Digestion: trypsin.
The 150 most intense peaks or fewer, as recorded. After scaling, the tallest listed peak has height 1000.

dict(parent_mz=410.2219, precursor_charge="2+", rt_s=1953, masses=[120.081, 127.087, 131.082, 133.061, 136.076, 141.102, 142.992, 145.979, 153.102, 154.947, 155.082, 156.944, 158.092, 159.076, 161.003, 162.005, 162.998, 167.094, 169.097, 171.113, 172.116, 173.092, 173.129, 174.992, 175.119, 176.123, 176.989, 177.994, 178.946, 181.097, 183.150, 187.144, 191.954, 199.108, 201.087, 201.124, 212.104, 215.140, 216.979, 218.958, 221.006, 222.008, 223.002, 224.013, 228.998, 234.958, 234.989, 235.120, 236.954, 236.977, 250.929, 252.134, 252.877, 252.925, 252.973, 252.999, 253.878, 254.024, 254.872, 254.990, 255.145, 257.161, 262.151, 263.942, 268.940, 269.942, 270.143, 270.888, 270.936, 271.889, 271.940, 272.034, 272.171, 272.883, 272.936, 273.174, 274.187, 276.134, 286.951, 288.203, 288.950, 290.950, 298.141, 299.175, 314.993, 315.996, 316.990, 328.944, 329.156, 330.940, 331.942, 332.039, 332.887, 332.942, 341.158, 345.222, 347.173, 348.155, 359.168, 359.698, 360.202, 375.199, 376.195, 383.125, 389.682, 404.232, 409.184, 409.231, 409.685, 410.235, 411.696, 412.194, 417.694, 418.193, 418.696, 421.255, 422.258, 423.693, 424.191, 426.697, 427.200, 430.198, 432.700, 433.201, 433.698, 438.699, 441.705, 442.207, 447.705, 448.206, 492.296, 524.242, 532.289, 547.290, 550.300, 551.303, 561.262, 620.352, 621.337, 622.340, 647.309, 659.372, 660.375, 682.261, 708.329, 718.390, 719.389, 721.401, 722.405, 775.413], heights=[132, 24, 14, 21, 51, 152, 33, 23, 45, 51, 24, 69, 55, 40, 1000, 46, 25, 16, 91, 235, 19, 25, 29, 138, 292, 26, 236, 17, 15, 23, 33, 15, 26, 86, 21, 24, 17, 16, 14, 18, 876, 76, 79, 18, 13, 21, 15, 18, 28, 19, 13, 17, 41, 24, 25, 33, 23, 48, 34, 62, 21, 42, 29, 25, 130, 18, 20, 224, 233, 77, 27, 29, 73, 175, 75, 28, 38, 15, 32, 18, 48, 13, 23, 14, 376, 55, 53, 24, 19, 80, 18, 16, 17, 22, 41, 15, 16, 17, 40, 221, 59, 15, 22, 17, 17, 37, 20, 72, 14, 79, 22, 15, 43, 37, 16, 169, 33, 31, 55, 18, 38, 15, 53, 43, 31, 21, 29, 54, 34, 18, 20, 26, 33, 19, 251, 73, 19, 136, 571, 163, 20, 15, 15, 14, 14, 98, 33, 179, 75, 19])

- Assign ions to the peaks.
  120.081 = Imm-F | 158.092 = y1-NH3+ | 171.113 = a2+ | 172.116 = a2+ isotope | 175.119 = y1+ | 176.123 = y1+ isotope | 181.097 = b2-H2O+ | 199.108 = b2+ | 252.134 = b3-H2O+ | 257.161 = y2-NH3+ | 270.143 = b3+ | 274.187 = y2+ | 298.141 = int PAE | 348.155 = int AEF | 359.698 = y6++ | 360.202 = y6++ isotope | 404.232 = y3-NH3+ | 421.255 = y3+ | 422.258 = y3+ isotope | 532.289 = y4-H2O+ | 550.300 = y4+ | 551.303 = y4+ isotope | 621.337 = y5+ | 622.340 = y5+ isotope | 718.390 = y6+ | 719.389 = y6+ isotope

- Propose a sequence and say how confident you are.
  TPAEFVR
Estimated confidence: confident